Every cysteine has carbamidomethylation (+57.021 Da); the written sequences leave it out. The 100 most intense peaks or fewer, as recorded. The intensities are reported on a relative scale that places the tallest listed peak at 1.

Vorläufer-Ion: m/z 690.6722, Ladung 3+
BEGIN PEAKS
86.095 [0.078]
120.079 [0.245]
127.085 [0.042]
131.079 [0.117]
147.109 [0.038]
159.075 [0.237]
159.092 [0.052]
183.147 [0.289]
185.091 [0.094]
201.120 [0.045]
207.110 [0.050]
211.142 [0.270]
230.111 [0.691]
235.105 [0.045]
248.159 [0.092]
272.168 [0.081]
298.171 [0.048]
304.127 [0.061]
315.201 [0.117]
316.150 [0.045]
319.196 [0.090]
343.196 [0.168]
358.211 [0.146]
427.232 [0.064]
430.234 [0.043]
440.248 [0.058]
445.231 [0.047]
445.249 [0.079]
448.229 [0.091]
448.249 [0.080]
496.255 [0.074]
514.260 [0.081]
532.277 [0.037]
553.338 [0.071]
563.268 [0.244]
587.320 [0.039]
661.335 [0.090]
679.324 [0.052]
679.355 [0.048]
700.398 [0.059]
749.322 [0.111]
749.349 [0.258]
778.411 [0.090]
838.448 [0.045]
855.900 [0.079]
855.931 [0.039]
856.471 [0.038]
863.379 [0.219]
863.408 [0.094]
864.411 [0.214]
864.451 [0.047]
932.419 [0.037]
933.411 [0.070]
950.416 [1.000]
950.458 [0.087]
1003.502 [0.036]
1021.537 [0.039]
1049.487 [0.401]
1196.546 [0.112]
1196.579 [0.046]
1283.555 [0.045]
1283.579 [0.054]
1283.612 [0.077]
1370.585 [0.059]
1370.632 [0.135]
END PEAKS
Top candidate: SAALPIFSSFVSNWDEATK 99%
Mods: none
Chemical formula: C95H140N22O30
Calculated monoisotopic mass: 2069.0106 Da
Precursor mass error: -7.6 ppm
Explained intensity: 77%
Bonds covered: 17 of 18
Source protein: Ribosomal L1 domain-containing protein 1 (RSL1D1, O76021)
Location: 258-276
Species: Homo sapiens
Measured neutral mass: 2068.995 Da
Order taken from the database: S1-A2
Assigned peaks: 147.109 y1; 248.159 y2; 319.196 y3; 448.249 y4; 563.268 y5; 749.349 y6; 863.379 y7; 950.416 y8; 1049.487 y9; 1196.546 y10; 1283.579 y11; 1370.632 y12; 864.411 y15^2+; 159.075 b2; 230.111 b3; 343.196 b4; 440.248 b5; 553.338 b6; 700.398 b7; 1021.537 b10; 430.234 y4-18; 932.419 y8-18; 933.411 y8-17; 855.900 y15-17^2+; 856.471 b9-18; 1003.502 b10-18; 131.079 a2; 315.201 a4; 183.147 int LP-28; 207.110 int FS-28; 211.142 int LP; 235.105 int FS; 358.211 int PIF; 532.277 int PIFSS; 86.095 imm(L/I); 120.079 imm(F); 159.092 imm(W)

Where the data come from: Species: Homo sapiens. Conditions of this sample: material: induced pluripotent stem cells; strain: 32R1-P32. Protein digestion was performed with trypsin. The mass spectrometer used for acquisition was TripleTOF 5600.